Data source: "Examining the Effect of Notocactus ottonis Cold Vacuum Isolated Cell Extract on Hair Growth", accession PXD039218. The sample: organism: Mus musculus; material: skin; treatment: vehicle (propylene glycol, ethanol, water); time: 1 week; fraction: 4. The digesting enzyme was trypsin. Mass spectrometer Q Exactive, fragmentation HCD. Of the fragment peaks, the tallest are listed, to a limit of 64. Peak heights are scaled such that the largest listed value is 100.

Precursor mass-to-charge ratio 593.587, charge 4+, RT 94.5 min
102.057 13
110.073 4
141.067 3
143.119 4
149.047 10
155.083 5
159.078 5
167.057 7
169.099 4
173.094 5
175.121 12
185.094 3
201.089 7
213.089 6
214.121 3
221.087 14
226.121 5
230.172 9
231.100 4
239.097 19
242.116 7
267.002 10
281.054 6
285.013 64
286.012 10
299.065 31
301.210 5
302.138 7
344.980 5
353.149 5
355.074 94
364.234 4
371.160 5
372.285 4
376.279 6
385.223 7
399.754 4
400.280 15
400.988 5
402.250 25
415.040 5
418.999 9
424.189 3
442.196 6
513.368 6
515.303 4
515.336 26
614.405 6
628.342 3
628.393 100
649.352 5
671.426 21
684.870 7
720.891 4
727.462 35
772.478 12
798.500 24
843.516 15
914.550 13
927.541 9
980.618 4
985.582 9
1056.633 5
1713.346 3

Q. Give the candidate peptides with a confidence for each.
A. (tmt)-AVLDVAETGTEAAAATGVIGGIR, very high

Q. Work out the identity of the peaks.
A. 628.393 [b4+], 727.462 [b5+], 515.336 [y5+], 402.250 [y4+], 798.500 [b6+], 671.426 [y7+], 843.516 [y9+], 400.280 [b2+], 102.057 [immonium E], 914.550 [y10+], 772.478 [y8+], 175.121 [y1+], 927.541 [b7+], 230.172 [cleaved tag], 985.582 [y11+], 302.138 [int AET], 385.223 [y4-NH3+], 201.089 [int AE], 513.368 [b3+], 614.405 [y6+], 213.089 [int ET-H2O], 173.094 [int AT], 159.078 [int TG], 301.210 [b1+], 155.083 [int AT-H2O], 1056.633 [y12+], 231.100 [int ET], 372.285 [a2+], 214.121 [int AAA], 141.067 [int TG-H2O]

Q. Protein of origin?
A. Serine protease inhibitor A3K (Serpina3k, P07759, Mus musculus), residues 361 to 383.

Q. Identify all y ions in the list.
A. y1, y4, y5, y6, y7, y8, y9, y10, y11 and y12.